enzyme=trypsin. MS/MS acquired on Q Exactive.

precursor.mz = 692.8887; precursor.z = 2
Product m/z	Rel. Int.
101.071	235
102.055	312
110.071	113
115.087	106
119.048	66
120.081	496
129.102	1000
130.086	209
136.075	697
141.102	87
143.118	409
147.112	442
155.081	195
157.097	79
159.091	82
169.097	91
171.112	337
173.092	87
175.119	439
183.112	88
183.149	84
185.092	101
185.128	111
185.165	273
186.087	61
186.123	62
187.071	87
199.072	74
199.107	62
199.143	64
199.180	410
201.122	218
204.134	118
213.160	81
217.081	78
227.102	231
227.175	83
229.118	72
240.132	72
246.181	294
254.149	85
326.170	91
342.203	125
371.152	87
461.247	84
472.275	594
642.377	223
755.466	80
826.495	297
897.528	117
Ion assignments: 102.06 E immonium; 129.10 y1-H2O; 130.09 y1-NH3; 143.12 a2; 147.11 y1; 171.11 b2; 246.18 y2; 326.17 int. PEV; 472.28 y4; 642.38 y6; 755.47 y7; 826.50 y8; 897.53 y9
Possible peptides:
- VADTTAAIGLPEVK (prob. 0.99)
Mods: none | Molecular formula: C61H105N15O21 | Error: +1.4 ppm | Bond coverage: 8 of 13 | Order not shown by the fragments: V1-A2, D3-T5, G9-L10, P11-E12